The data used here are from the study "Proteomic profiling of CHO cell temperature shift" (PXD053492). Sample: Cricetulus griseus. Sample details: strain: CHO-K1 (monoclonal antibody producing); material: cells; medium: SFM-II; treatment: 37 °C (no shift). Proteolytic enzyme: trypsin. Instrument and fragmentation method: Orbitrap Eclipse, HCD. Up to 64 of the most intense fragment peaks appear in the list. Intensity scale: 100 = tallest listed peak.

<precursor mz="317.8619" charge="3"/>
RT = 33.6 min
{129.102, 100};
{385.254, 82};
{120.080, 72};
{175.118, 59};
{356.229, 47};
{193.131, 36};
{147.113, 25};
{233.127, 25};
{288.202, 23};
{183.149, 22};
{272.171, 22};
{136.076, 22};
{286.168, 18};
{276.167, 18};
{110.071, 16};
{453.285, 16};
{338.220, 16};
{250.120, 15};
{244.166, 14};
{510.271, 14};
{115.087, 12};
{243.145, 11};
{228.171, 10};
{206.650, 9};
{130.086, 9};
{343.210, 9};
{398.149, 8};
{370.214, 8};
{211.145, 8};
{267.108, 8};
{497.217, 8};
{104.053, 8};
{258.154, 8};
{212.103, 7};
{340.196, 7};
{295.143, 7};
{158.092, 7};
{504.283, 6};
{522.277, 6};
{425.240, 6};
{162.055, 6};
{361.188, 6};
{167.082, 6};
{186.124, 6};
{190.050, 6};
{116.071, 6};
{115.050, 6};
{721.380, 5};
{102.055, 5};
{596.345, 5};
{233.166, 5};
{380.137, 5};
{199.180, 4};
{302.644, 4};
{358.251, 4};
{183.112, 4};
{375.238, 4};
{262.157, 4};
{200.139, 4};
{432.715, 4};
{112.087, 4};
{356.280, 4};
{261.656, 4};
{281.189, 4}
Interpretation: GGKIPNPIR
Confidence: firm, 99%
Next best: n/a
Modified residues: none | Calculated mass: 950.5661 Da | Share of listed intensity explained: 33% | Bonds covered: 7 of 8 | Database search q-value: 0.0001 | From protein: Probable ATP-dependent RNA helicase DDX23 (Ddx23, G3I6K0) | Observed mass: 950.564 Da
Labelled peaks: 175.118 y1 +R, 288.202 y2 +I, 385.254 y3 +P, 193.131 y3^2, 596.345 y5 +PN, 115.050 b2 +GG, 243.145 b3 +K, 356.229 b4 +I, 453.285 b5 +P, 158.092 y1-17, 338.220 b4-18, 112.087 imm. R-17